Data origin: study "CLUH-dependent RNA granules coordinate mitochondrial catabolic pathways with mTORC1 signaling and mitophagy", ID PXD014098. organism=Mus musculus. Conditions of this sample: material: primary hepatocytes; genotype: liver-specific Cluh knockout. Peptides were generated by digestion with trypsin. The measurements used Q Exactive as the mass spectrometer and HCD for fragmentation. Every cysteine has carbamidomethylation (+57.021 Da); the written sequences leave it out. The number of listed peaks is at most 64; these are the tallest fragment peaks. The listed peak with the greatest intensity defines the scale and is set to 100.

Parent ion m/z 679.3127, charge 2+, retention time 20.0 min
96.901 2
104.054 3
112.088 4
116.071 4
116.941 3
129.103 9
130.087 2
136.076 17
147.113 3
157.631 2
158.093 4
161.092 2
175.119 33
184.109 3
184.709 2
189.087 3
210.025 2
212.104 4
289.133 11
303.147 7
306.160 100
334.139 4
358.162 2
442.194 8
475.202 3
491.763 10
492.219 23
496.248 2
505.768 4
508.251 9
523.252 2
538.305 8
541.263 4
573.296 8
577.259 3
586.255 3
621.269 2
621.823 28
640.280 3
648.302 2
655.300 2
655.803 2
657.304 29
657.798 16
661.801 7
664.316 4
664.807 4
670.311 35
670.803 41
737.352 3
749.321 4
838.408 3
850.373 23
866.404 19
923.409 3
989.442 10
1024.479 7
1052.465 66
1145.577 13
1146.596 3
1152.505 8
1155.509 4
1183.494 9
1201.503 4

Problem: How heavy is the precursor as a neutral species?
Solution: By the relation M = (m/z − 1.00728) × 2, M is 1356.611 Da.

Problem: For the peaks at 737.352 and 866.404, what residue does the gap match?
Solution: The residue mass of glutamate (E) is 129.043, which matches the gap of 129.052.

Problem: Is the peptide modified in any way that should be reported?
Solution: No.

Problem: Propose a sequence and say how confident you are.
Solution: STYRTQEGEMR, probability 0.99

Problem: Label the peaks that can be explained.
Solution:
- immonium M, 104.054
- immonium R-NH3, 112.088
- immonium Y, 136.076
- y1-NH3, 158.093
- a2, 161.092
- y1, 175.119
- b2, 189.087
- y2-NH3, 289.133
- y2, 306.160
- b3-H2O, 334.139
- y4-NH3, 475.202
- y4, 492.219
- b4, 508.251
- y5, 621.269
- precursor-H2O²⁺, 670.311
- precursor-NH3²⁺, 670.803
- b6, 737.352
- y6, 749.321
- a7, 838.408
- y7, 850.373
- b7, 866.404
- b8, 923.409
- y8-NH3, 989.442
- b9, 1052.465
- y9-NH3, 1152.505
- a10, 1155.509
- b10, 1183.494